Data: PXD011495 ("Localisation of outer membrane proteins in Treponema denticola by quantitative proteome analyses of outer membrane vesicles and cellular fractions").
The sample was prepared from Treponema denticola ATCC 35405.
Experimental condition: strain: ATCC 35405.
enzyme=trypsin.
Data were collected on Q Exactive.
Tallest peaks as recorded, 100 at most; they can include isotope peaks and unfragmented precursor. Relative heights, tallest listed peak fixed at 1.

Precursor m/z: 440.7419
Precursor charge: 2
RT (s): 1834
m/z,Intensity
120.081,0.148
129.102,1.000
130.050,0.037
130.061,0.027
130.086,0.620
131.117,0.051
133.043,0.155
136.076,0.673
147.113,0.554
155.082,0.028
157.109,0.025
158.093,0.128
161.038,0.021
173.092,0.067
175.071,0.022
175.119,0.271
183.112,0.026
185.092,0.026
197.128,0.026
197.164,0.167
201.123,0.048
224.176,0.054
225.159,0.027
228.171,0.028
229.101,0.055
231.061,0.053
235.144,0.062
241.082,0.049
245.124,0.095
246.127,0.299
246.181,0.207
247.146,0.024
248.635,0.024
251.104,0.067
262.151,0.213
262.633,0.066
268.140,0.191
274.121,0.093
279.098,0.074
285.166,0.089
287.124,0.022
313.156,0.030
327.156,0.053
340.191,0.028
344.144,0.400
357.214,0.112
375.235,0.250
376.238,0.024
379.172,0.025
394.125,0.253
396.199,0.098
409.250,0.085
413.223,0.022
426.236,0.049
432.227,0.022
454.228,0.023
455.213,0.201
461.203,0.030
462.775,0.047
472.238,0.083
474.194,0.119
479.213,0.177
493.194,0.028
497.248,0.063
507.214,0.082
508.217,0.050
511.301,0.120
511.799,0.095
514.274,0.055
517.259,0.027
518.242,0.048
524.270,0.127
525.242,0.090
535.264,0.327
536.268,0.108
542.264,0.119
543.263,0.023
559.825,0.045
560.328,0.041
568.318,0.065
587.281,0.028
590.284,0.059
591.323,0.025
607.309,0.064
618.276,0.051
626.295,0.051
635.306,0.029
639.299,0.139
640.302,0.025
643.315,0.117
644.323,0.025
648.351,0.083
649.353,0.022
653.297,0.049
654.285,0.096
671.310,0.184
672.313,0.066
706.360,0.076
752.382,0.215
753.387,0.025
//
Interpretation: KLDDYVK, probability 99%
Formula: C40H65N9O13
Monoisotopic mass: 879.4702 Da
Matched intensity: 46%
Source protein: Coenzyme A disulfide reductase, putative (TDE_0153, Q73RD6)
Residues: 143-149
Peak assignments: 129.102 y1-H2O, 130.086 y1-NH3, 136.076 Imm-Y, 147.113 y1, 224.176 b2-H2O, 225.159 b2-NH3, 228.171 y2-H2O, 246.181 y2, 340.191 b3-NH3, 344.144 LDD internal, 357.214 b3, 394.125 DDY internal, 409.250 y3, 432.227 prec-NH3++, 454.228 b4-H2O, 455.213 b4-NH3, 472.238 b4, 493.194 DDYV internal, 524.270 y4, 607.309 a5, 618.276 b5-NH3, 635.306 b5, 639.299 y5, 640.302 y5 isotope, 752.382 y6, 753.387 y6 isotope